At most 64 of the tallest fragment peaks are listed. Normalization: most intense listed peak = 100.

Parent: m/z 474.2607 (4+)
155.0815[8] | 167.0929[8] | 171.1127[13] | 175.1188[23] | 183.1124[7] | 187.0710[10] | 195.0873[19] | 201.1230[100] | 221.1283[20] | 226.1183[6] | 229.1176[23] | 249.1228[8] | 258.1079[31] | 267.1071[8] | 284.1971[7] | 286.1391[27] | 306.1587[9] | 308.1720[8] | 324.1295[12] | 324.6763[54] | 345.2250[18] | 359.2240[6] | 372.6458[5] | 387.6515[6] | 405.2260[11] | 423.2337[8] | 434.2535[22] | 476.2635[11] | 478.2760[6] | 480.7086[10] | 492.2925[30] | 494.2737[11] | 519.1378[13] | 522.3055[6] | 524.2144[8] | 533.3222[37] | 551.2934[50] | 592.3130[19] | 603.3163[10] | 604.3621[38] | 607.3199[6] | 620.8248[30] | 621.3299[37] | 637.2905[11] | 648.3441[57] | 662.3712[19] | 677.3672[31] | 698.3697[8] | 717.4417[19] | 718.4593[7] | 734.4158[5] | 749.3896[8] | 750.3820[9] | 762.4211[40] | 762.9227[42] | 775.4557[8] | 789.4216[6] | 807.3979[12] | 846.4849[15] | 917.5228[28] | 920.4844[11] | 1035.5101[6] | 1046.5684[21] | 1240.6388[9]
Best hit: AADLGLLGHEAELAVMRK [firm, 99%]
PTMs: none | Molecular formula: C82H140N24O25S | Error: -0.3 ppm | Explained intensity: 41% | Source protein: Arginine--tRNA ligase (argS, Q5LQI6) | Position in protein: 479-496 | Organism: Ruegeria pomeroyi | Observed mass: 1893.014 Da | Order not fixed by the main ion series: A1-D3, G5-L6, M16-K18
Peaks accounted for: y3 (434.2535) | y4 (533.3222) | y5 (604.3621) | y6 (717.4417) | y6²⁺ (359.2240) | y7 (846.4849) | y8 (917.5228) | y9 (1046.5684) | y10²⁺ (592.3130) | y11 (1240.6388) | y11²⁺ (620.8248) | y12²⁺ (677.3672) | y14²⁺ (762.4211) | b3 (258.1079) | LGL internal (284.1971) | DLG internal (286.1391) | LGH internal (308.1720) | GHE internal (324.1295) | y11²⁺ 13C (621.3299) | y14²⁺ 13C (762.9227)
Another precursor seems to contribute: KVVMFGLPGAFTR, 3+, precursor 474.94. Ions: y1 (175.1188) | y3 (423.2337) | y4 (494.2737) | y5 (551.2934) | y6 (648.3441) | b6 (662.3712) | b7 (775.4557)

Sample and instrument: The study covers Alteromonas macleodii and Ruegeria pomeroyi DSS-3. Recorded for this sample: strain: DSS-3; material: cells; medium: acetate. Protein digestion was performed with trypsin. The spectra were recorded on Orbitrap Fusion.